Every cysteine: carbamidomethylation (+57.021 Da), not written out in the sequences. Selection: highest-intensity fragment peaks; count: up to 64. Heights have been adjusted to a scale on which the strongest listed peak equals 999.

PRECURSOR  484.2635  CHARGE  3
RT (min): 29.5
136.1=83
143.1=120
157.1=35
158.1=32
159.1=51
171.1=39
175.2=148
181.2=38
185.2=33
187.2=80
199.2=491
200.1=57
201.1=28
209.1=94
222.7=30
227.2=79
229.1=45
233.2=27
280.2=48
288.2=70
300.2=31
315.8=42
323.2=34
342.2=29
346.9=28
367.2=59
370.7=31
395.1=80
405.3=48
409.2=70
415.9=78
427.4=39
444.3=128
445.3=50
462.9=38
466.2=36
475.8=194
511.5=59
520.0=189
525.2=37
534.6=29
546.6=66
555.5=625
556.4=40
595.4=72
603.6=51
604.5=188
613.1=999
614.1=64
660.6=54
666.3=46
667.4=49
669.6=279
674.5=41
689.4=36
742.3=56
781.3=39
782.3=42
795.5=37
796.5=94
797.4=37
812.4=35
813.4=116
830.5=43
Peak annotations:
175.2 → y1 +R
288.2 → y2 +L
444.3 → y3 +R
830.5 → y7
415.9 → y7²⁺
520.0 → y9²⁺ +AH
555.5 → y10²⁺ +A
613.1 → y11²⁺ +D
669.6 → y12²⁺ +I
227.2 → b2 +LI
342.2 → b3 +D
813.4 → y7-NH3
209.1 → b2-H2O
199.2 → a2
445.3 → y3 isotope
Suggested sequence: LIDAAHAEADRLR - very strong, 99%
Chemical formula: C61H103N21O20
Mass error: -0.1 ppm
Matched intensity: 56%
Bond coverage: 8 of 12
Protein: Cell division initiation protein (MSMEG_2416, A0QV18)
Organism: Mycolicibacterium smegmatis
Residues the ladder does not order: A5-H6, A7-D10

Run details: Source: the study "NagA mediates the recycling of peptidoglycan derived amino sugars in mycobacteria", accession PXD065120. Sample organism: Mycolicibacterium smegmatis. Recorded for this sample: material: whole cells; medium: Middlebrook 7H9; time: mid-exponential phase (OD600 0.8); genotype: nagA deletion mutant. Digestion of the proteins employed trypsin. These spectra were measured on Orbitrap Fusion. Fragment m/z values are accurate only to about 0.5.